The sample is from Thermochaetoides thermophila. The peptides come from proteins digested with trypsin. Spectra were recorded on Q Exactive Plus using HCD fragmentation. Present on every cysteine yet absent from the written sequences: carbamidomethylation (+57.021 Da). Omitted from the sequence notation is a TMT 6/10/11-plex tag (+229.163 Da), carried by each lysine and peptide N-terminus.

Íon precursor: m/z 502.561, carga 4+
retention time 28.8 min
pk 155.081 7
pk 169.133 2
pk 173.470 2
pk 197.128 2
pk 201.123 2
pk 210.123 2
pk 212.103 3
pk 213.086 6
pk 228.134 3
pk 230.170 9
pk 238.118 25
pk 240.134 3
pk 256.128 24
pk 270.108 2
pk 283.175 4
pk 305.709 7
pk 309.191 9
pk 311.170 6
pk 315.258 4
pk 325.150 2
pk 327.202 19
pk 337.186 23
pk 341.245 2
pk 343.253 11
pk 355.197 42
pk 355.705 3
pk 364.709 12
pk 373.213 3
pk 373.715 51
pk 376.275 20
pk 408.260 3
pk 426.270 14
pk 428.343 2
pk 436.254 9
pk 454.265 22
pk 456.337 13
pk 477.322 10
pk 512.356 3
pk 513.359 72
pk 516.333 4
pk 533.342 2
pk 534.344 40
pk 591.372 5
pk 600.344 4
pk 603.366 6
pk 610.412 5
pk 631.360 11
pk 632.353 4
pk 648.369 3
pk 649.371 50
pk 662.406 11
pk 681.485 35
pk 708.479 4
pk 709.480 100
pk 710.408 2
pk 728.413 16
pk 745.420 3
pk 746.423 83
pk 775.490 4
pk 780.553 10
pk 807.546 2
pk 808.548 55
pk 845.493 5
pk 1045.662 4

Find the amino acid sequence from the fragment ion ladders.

The uncharged mass of the precursor at m/z 502.561 (4+) is 2006.215 Da.

y-ion ladder, read starting at the C-terminus, from H2O plus a proton (19.018):
y1 376.275: +357.257 = K(+229.16)
y2 477.322: +101.047 = T
y3 534.344: +57.022 = G
y4 649.371: +115.027 = a gap consistent with D
y5 746.423: +97.052 = P
y6 845.493: +99.070 = V
From the last y ion up to MH+: 1161.73 = an unassigned stretch

The b series goes from the N-terminus, and its starting value is a proton (1.007):
b1 343.253: +342.246 = L/I with the terminal +229.16
b2 456.337: +113.084 = L/I
b3 513.359: +57.022 = G
b4 610.412: +97.053 = P
b5 709.480: +99.068 = V
b6 808.548: +99.068 = V

Given the precursor mass, the b ion at 808.548 and the y ion at 845.493 break bonds that are 354.19 apart: an unassigned stretch

The steps fix LLGPVV(354.19 Da)VP(115.027 Da)GTK, where a mass stands for residues that they leave open. I and L are not distinguished.

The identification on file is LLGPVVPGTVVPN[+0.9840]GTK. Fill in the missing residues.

PGTV weighs 354.190, for the gap of 354.19.
N[+0.9840] weighs 115.027, for the gap of 115.027.
The whole peptide comes to 2006.218 Da, against 2006.215 measured.

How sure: 99%
Assigned peaks: int. GP = 155.081, int. PV-CO = 169.133, int. PV = 197.128, int. TV = 201.123, int. PN[+0.9840] = 213.086, tag ion = 230.170, int. PGT-H2O = 238.118, int. PGT = 256.128, int. PN[+0.9840]G = 270.108, a1+ = 315.258, b1+ = 343.253, int. VPGT = 355.197, y5-H2O++ = 364.709, y5++ = 373.715, y1+ = 376.275, a2+ = 428.343, int. PGTVV = 454.265, b2+ = 456.337, y2+ = 477.322, b3+ = 513.359, y3-H2O+ = 516.333, y3+ = 534.344, y10++ = 600.344, b4+ = 610.412, y4-H2O+ = 631.360, y4+ = 649.371, a5+ = 681.485, b5+ = 709.480, y5-H2O+ = 728.413, y5+ = 746.423, a6+ = 780.553, b6+ = 808.548, y6+ = 845.493, b9-H2O+ = 1045.662